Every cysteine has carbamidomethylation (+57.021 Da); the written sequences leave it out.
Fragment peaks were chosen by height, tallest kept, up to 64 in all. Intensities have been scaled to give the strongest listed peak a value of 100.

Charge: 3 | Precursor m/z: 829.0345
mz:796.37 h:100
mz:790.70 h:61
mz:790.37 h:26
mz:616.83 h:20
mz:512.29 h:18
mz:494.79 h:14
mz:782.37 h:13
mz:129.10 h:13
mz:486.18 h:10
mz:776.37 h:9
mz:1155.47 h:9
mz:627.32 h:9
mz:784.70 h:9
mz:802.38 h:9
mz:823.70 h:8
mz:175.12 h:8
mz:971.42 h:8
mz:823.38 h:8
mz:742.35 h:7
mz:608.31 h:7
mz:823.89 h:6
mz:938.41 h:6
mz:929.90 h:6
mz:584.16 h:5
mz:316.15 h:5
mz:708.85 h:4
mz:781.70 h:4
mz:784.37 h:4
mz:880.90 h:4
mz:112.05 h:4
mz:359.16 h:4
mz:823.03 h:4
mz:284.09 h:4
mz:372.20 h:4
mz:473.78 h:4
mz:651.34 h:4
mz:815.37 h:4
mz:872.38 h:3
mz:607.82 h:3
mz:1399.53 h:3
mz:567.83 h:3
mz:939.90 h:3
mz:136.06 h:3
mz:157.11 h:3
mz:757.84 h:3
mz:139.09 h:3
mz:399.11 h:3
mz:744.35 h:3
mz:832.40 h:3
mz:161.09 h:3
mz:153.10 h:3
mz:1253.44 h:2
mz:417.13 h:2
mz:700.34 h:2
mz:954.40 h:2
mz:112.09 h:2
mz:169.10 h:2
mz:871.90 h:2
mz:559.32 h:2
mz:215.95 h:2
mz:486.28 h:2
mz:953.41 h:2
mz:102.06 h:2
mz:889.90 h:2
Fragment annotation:
796.37 precursor-H3PO4+++
616.83 b10++
512.29 y4
494.79 b8++
1155.47 y10-H3PO4
627.32 y5
823.70 precursor-H2O+++ 2nd isotope
175.12 y1
971.42 y8
823.38 precursor-H2O+++ isotope
742.35 y6
608.31 b10-NH3++
938.41 b16-H3PO4++
929.90 b15++
708.85 b12-H3PO4++
880.90 b15-H3PO4++
823.03 precursor-H2O+++
651.34 b11-H3PO4++
872.38 b14++
607.82 b10-H2O++
1399.53 y12-H3PO4
939.90 y16-H3PO4++
157.11 y1-H2O
757.84 b12++
1253.44 y10
954.40 y8-H2O isotope
112.09 immonium R-NH3
559.32 b9++
486.28 b8-NH3++
953.41 y8-H2O
102.06 immonium E
Match: RVPRPPEREDS[+79.9663]DNDDDTHVR
Conf.: very strong
Runners-up: none
Calculated monoisotopic mass: 2484.0779 Da | Error: +1.5 ppm | Explained intensity: 55% | Cleavages seen: 8 of 19 | Source protein: Insulin receptor substrate 4 (IRS4, O14654) | Location: 1221-1240 | Residues the ladder does not order: R1-R8, S11-D12, N13-D14, T17-V19

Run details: In terms of species, the sample is from Homo sapiens. Experimental condition: material: cultured cells (cell line). Acquisition instrument: Q Exactive HF.